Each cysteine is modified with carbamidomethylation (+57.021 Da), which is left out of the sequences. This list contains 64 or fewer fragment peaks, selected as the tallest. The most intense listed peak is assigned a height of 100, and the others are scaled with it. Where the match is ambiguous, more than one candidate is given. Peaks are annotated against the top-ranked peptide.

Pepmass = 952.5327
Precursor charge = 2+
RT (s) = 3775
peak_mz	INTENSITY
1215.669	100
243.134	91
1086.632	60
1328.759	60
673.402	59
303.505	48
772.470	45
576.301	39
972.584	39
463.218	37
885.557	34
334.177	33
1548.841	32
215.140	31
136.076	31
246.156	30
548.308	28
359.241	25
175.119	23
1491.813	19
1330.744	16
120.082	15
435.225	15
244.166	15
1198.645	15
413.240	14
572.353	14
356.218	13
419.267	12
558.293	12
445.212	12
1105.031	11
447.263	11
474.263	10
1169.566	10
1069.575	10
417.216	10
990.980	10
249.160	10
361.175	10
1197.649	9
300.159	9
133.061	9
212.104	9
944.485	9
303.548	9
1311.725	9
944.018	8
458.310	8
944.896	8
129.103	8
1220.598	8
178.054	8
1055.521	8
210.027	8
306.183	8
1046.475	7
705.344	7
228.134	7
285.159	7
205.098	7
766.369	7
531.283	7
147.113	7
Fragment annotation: none made
Suggested sequence: not identified
Observed mass: 1903.051 Da

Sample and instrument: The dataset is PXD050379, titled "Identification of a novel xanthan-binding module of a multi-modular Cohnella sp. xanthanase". The biological material was derived from Cohnella sp. Conditions of this sample: strain: 56 VKM B-36720; genome: JAZDQE000000000; material: culture supernatant (secretome); extract: in-gel tryptic digest. enzyme=trypsin. The peptide ions were fragmented by HCD; the mass spectrometer was Q Exactive HF.